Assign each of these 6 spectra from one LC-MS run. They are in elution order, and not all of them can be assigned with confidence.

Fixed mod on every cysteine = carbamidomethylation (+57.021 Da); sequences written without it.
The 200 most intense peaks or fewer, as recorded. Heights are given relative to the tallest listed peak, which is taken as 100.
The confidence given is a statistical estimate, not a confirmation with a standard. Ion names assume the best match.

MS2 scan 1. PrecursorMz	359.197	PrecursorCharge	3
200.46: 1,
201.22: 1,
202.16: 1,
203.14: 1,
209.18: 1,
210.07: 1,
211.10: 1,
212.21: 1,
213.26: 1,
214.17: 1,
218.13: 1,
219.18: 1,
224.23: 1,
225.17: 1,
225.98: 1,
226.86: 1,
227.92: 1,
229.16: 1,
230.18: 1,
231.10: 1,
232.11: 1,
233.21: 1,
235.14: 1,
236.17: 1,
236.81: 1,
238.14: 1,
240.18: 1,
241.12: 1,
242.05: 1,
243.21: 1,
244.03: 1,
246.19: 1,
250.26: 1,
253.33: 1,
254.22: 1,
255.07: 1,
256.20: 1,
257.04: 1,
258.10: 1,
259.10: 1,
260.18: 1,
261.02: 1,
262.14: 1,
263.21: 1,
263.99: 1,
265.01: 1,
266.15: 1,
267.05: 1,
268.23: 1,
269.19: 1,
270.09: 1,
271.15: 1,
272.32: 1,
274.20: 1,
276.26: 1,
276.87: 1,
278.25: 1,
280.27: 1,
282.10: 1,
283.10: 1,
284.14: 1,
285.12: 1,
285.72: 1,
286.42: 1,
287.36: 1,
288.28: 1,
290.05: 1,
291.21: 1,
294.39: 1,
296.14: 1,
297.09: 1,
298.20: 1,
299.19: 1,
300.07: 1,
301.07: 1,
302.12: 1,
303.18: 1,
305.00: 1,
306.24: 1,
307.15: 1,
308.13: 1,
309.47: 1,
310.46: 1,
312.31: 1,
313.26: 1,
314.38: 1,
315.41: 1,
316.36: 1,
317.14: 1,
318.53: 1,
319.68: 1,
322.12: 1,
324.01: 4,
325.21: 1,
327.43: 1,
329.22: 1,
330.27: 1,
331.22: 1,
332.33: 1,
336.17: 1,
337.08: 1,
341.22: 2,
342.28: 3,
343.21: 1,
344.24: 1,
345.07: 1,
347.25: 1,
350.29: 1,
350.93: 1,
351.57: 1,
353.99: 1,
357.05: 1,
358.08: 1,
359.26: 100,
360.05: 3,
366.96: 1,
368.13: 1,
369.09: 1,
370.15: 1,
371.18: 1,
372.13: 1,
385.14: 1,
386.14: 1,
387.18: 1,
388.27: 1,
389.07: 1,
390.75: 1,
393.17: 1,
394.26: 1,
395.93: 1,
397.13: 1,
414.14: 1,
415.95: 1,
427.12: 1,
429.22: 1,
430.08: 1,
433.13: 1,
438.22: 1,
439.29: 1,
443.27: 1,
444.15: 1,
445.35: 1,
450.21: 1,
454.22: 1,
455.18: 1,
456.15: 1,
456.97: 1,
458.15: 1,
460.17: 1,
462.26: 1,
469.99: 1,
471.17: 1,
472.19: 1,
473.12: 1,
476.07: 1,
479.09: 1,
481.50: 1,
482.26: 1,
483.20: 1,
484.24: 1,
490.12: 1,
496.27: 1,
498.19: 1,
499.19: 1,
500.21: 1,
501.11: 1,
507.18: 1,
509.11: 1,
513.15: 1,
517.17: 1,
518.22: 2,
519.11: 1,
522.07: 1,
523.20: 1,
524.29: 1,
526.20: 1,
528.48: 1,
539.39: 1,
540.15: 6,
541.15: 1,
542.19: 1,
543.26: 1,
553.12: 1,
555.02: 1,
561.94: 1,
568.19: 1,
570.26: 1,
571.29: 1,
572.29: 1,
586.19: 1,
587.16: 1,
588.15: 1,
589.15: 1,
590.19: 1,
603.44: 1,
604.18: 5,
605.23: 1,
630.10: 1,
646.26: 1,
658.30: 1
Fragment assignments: none made
Rank 1: not identified

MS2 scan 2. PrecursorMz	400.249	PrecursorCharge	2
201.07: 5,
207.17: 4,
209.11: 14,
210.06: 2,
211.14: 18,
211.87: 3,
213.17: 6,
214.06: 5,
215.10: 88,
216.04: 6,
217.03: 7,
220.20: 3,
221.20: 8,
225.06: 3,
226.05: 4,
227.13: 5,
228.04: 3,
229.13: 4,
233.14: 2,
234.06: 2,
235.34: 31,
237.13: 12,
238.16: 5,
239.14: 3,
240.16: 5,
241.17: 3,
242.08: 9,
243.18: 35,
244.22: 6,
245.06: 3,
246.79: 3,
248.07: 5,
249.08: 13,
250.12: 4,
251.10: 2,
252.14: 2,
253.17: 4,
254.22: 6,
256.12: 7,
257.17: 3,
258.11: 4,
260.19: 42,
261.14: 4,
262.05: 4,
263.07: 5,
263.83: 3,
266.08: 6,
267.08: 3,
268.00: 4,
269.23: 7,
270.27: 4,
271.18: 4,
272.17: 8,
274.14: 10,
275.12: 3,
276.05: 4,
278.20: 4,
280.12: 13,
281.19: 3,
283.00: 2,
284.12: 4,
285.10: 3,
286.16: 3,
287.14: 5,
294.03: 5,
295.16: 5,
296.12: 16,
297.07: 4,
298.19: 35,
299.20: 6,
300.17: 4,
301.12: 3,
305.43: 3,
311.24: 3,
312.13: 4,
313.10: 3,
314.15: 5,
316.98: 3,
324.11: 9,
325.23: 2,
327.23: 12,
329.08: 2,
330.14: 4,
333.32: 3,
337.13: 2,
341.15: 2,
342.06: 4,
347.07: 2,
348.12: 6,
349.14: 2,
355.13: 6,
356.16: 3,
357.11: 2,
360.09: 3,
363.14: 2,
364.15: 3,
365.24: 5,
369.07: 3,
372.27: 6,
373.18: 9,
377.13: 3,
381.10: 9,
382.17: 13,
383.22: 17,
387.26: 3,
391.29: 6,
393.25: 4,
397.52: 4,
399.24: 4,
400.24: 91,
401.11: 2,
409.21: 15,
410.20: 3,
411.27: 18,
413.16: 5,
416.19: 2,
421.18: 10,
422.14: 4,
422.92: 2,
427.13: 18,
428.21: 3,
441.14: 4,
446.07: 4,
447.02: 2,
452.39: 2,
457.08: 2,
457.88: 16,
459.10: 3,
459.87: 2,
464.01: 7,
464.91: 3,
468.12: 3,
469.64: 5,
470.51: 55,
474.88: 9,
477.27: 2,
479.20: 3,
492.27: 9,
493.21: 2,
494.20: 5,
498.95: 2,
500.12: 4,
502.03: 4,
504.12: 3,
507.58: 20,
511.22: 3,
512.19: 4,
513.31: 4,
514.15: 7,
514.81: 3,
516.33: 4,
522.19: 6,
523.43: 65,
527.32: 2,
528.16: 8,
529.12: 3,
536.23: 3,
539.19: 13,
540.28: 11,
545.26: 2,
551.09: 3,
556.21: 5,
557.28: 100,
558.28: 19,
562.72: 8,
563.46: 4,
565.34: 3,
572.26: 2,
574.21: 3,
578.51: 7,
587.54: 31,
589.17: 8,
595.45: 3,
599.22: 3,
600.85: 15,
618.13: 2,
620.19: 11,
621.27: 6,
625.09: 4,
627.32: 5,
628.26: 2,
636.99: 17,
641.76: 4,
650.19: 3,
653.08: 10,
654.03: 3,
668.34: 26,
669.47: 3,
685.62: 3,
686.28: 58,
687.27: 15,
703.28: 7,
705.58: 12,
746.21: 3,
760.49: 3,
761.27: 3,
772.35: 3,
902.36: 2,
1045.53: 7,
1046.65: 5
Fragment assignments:
260.19,y2 +IK
373.18,y3 +I
470.51,y4 +P
557.28,y5 +S
686.28,y6 +E
243.18,b2 +LE
330.14,b3 +S
427.13,b4 +P
242.08,y2-H2O
668.34,y6-H2O
312.13,b3-H2O
409.21,b4-H2O
215.10,a2
410.20,b4-H2O iso1
428.21,b4 iso1
558.28,y5 iso1
669.47,y6-H2O iso1
687.27,y6 iso1
Rank 1: LESPIIK (highly likely, 95%)

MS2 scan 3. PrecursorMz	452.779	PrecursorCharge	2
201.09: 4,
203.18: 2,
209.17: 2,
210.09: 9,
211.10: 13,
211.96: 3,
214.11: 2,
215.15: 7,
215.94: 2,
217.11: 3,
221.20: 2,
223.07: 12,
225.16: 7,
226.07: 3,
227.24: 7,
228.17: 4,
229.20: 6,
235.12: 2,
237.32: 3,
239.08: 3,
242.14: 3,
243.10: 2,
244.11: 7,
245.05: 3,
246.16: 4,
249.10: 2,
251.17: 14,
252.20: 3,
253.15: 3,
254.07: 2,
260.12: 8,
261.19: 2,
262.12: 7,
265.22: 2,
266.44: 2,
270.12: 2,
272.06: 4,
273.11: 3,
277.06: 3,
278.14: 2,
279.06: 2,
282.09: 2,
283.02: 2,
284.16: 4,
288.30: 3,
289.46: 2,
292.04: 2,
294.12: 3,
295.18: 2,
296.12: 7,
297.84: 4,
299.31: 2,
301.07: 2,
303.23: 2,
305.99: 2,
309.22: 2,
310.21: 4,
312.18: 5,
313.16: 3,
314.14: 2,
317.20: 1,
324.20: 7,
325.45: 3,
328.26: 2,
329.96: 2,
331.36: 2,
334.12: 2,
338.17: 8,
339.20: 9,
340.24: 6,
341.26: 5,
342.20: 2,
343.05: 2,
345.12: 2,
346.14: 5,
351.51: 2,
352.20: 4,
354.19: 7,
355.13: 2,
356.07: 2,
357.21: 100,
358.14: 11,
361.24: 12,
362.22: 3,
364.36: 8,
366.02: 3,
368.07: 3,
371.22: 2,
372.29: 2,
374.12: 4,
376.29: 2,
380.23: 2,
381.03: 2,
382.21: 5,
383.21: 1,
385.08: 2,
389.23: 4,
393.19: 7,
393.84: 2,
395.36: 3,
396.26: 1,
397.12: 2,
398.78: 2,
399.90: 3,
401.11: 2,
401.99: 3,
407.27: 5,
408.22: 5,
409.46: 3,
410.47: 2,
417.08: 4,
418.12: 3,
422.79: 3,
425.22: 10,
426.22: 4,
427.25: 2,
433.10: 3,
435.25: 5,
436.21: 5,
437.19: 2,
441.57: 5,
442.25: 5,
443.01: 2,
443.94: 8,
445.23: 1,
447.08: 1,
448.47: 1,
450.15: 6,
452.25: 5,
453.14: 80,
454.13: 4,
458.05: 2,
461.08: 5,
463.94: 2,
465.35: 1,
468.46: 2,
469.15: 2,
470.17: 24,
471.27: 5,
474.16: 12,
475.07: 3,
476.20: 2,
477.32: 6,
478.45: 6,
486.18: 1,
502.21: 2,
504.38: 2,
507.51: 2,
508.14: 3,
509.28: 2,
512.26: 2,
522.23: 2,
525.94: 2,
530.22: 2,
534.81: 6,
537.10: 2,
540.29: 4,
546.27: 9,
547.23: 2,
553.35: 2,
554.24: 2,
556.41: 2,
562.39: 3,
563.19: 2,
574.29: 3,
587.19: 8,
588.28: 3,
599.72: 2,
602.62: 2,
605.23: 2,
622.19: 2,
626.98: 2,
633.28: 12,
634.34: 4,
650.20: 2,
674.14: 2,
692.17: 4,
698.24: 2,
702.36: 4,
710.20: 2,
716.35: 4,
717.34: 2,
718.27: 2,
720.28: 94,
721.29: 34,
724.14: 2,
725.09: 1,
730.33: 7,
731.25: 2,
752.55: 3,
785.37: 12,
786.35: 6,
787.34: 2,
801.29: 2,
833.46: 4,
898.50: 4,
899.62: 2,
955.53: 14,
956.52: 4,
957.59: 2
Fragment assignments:
260.12,y2 +LK
357.21,y3 +P
470.17,y4 +L
633.28,y5 +Y
720.28,y6 +S
272.06,b3 +ALS
339.20,y3-H2O
244.11,a3
358.14,y3 iso1
471.27,y4 iso1
634.34,y5 iso1
721.29,y6 iso1
Rank 1: ALSYLPLK (highly likely, 95%)

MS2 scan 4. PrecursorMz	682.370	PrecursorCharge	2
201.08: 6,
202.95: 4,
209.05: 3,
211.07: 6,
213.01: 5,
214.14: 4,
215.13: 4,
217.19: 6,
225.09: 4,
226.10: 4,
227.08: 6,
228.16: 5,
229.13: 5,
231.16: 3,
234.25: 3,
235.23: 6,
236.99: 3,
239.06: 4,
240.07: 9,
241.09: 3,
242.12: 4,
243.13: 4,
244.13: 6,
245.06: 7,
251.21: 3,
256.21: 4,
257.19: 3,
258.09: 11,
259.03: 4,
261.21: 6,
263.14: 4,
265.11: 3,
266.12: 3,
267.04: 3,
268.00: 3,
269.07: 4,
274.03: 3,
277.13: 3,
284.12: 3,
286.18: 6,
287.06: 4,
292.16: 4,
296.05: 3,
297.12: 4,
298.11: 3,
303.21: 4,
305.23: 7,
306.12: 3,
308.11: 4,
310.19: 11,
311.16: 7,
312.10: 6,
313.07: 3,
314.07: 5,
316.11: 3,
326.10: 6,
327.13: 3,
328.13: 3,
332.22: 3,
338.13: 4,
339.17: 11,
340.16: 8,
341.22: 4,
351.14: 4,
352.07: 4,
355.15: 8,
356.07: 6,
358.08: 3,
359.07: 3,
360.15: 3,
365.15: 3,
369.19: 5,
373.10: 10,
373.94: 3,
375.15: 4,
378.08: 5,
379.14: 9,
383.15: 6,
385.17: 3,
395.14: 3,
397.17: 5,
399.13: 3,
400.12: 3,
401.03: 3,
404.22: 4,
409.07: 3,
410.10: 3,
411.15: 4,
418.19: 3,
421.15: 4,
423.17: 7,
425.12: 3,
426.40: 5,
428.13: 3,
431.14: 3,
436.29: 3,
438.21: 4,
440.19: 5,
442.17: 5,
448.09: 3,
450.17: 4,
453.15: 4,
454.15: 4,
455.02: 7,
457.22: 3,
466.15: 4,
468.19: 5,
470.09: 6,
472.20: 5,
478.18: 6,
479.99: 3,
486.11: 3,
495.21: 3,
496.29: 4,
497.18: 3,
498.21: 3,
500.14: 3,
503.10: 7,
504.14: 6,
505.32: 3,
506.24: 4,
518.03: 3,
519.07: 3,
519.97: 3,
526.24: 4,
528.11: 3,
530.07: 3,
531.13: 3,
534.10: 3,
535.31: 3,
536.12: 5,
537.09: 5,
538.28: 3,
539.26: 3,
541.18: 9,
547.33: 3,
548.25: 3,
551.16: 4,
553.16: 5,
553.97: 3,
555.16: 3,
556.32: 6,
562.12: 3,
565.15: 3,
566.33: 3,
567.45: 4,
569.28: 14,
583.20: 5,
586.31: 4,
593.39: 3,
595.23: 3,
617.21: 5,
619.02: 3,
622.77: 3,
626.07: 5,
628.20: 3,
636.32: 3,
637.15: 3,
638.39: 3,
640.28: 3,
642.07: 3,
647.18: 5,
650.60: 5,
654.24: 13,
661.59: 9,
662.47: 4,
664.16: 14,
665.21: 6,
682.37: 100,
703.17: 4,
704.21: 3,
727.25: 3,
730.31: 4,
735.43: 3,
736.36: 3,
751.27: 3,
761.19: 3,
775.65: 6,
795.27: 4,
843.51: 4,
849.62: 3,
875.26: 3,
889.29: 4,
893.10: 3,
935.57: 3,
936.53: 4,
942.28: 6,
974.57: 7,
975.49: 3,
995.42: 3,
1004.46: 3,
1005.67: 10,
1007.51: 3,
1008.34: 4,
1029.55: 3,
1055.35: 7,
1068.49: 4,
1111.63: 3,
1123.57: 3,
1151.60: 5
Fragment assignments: none made
Rank 1: unknown

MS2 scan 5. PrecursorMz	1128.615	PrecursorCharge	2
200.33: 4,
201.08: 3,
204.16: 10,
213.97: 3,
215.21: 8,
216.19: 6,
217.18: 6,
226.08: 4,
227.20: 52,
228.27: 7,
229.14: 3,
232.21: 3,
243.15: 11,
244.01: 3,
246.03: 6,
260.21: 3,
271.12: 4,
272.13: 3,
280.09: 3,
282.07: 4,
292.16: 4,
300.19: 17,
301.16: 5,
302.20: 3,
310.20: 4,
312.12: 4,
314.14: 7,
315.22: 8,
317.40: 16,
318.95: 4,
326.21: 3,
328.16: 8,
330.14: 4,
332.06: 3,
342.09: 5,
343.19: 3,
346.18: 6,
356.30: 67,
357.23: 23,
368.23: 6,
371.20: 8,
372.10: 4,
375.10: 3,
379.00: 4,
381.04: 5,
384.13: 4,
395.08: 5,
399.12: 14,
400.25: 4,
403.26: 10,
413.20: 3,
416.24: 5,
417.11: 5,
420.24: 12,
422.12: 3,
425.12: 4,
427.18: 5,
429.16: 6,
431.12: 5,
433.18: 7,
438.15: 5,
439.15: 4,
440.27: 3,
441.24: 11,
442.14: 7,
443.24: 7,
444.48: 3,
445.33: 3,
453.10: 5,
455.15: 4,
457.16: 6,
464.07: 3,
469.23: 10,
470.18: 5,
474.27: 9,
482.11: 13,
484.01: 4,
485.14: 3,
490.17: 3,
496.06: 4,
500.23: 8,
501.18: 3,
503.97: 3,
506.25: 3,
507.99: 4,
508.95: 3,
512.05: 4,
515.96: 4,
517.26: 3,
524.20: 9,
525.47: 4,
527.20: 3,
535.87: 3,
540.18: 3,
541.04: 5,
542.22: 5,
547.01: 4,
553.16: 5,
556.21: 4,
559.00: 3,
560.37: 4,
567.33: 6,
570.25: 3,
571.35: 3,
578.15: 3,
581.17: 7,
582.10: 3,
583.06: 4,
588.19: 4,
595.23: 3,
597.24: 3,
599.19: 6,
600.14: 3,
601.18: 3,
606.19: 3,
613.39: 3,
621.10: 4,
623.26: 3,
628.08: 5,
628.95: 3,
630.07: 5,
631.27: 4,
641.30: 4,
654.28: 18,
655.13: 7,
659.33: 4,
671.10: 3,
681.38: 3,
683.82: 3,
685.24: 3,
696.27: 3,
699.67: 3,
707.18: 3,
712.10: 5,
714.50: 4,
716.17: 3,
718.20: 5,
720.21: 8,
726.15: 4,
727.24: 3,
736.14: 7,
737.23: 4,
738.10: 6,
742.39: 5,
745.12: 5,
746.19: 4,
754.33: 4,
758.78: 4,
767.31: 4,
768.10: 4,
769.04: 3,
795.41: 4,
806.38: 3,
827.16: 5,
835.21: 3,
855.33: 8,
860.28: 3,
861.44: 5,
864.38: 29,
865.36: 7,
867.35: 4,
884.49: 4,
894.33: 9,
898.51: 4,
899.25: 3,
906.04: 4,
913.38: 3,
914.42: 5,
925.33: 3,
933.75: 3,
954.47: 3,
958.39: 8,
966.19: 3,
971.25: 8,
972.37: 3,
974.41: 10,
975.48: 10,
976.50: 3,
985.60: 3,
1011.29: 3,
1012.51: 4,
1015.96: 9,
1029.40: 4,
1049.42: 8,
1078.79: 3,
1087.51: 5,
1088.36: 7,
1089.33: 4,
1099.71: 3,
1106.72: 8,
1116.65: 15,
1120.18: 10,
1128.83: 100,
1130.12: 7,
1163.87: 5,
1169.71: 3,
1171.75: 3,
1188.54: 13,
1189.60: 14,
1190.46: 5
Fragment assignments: none made
Rank 1: none found

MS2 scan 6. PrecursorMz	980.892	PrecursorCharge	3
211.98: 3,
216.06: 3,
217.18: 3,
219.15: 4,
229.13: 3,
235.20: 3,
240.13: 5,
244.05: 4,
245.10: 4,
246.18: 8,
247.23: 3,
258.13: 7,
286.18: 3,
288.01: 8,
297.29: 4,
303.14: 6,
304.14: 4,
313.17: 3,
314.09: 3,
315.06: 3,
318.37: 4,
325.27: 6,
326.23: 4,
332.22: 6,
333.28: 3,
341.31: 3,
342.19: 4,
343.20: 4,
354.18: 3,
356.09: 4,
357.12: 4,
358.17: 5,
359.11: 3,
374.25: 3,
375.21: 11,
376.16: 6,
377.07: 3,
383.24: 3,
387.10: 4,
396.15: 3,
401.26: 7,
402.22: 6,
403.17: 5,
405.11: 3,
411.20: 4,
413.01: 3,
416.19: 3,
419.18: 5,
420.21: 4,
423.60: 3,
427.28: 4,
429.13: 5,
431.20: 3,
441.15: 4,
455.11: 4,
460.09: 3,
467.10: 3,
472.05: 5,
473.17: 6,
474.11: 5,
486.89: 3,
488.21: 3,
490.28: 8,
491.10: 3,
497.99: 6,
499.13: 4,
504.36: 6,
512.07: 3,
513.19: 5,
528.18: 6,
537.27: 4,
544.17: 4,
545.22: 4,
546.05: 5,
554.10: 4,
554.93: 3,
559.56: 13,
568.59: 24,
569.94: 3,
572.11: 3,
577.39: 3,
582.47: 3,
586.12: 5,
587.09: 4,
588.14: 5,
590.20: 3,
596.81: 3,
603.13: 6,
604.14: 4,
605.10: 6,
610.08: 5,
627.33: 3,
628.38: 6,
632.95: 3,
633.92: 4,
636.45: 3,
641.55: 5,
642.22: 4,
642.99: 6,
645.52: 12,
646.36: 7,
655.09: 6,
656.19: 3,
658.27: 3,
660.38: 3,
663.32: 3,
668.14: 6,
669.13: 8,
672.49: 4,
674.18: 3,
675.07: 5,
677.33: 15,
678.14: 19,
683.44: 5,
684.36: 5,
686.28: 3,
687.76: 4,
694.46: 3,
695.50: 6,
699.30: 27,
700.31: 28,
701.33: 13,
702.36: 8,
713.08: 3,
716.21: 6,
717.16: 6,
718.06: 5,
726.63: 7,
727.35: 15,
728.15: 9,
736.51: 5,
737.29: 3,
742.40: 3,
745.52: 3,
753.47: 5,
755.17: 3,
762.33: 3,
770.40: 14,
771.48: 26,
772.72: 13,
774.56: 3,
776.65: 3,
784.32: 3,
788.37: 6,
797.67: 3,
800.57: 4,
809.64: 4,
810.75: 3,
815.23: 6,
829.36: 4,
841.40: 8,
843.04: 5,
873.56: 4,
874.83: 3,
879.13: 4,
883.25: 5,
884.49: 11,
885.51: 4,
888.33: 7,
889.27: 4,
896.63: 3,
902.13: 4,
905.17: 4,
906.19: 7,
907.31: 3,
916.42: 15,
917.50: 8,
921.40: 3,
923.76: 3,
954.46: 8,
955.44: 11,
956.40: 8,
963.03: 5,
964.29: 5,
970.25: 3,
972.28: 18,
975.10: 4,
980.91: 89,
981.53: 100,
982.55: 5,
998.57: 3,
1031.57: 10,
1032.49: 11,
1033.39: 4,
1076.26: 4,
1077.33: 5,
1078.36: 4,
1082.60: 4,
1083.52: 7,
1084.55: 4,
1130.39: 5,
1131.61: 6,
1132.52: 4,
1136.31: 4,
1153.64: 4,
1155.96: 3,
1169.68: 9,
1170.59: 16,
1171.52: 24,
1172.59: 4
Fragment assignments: none made
Rank 1: not identified

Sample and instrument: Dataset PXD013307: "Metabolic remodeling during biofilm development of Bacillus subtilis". The origin of the sample is Bacillus subtilis subsp. subtilis NCIB 3610 = ATCC 6051 = DSM 10. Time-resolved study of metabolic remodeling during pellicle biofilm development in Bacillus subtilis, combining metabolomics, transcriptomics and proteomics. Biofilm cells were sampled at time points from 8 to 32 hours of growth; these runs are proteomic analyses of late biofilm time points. Sample details: strain: NCIB 3610; material: pellicle biofilm cells; time: 32 h. Digestion: trypsin. Note that fragmentation was by HCD. The fragment scans are low resolution (about ±0.5 m/z).